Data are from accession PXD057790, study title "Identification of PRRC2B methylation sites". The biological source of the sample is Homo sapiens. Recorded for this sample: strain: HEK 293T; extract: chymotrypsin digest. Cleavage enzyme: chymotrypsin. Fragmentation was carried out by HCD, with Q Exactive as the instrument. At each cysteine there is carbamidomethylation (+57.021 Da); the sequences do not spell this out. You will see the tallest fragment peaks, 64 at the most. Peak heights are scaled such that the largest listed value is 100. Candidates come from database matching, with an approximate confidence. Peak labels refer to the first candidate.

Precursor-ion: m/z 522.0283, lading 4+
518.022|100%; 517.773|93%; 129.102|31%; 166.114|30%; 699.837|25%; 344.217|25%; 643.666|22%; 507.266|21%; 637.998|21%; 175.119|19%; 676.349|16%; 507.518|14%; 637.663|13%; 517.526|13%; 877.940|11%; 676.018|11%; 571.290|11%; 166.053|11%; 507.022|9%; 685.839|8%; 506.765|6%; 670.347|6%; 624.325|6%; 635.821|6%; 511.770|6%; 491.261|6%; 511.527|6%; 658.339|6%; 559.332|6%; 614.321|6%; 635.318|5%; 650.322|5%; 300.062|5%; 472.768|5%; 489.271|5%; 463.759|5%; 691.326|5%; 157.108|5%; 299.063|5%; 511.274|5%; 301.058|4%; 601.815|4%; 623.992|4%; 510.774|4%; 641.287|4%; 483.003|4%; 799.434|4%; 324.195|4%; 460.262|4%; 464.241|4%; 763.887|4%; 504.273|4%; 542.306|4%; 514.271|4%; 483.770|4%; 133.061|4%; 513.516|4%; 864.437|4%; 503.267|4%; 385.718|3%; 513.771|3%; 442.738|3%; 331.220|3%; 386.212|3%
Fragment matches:
175.12  y1
331.22  y2
166.11  y2++
460.26  y3
559.33  y4
344.22  y5++
472.77  y7++
658.34  y10++
491.26  y11+++
643.67  y15+++
483.00  y15++++
614.32  b5
385.72  b6++
442.74  b7++
506.77  b8++
571.29  b9++
635.32  b10++
699.84  b11++
763.89  b12++
877.94  b14++
637.66  b15+++
157.11  y1-H2O
542.31  y4-NH3
799.43  y6-NH3
463.76  y7-H2O++
691.33  b11-NH3++
517.53  prec-H2O++++
517.77  prec-NH3++++
518.02  prec-NH3++++ iso1
635.82  b10++ iso1
638.00  b15+++ iso1
Putative peptide: RSLQERNQEQEKVERR
Conf.: firm
Close rivals: n/a
Chemical formula: C83H145N33O30
Mass error: +0.3 ppm
Termini: one end was not made by the enzyme
Order not shown by the fragments: S2-E5